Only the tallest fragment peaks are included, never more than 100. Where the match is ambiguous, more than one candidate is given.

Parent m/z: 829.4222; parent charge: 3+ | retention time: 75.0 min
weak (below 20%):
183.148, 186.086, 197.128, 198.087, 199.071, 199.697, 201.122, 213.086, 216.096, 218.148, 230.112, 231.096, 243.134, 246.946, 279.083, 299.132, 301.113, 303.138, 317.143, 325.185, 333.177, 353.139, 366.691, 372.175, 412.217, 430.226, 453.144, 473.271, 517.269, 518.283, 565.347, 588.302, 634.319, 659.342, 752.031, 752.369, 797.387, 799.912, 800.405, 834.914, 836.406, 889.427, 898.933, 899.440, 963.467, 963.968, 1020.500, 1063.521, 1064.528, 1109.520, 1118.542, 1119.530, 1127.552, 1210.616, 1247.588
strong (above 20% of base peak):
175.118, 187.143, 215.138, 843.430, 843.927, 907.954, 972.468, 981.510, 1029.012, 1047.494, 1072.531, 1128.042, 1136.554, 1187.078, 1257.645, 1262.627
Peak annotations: 175.118 is y1 +R, 517.269 is y5, 588.302 is y6 +A, 659.342 is y7 +A, 889.427 is y9 +TE, 1047.494 is y11 +SA, 1257.645 is y13 +PI, 799.912 is y16++ +ANR, 843.430 is y17++ +S, 907.954 is y18++ +E, 972.468 is y19++ +E, 1029.012 is y20++ +L, 1072.531 is y21++ +S, 1136.554 is y22++ +Q, 1187.078 is y23++ +T, 215.138 is b2 +IT, 430.226 is b4 +QS, 834.914 is y17-NH3++, 898.933 is y18-H2O++, 899.440 is y18-NH3++, 963.467 is y19-H2O++, 963.968 is y19-NH3++, 1020.500 is y20-NH3++, 1063.521 is y21-H2O++, 1127.552 is y22-H2O++, 1128.042 is y22-NH3++, 197.128 is b2-H2O, 325.185 is b3-H2O, 412.217 is b4-H2O, 187.143 is a2, 186.086 is internal AN, 198.087 is internal QS-H2O, 201.122 is internal SL, 213.086 is internal TE-H2O, 216.096 is internal QS, 230.112 is internal TQ, 231.096 is internal TE, 243.134 is internal LE, 299.132 is internal TQS-H2O, 317.143 is internal TQS, 372.175 is internal LEE, 843.927 is y17++ iso1
Sequence: ITQSLEESANRPISATEAAAAAER
Conf.: 0.99
Elemental formula: C102H172N32O40
Calculated mass: 2485.2409 Da
Matched intensity: 79%
Observed mass: 2485.245 Da

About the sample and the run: Source organism: Mytilus edulis. Sample conditions: material: digestive gland mitochondria; extract: phosphoprotein enrichment; treatment: normoxic control. The digestion used trypsin. Which instrument? Q Exactive.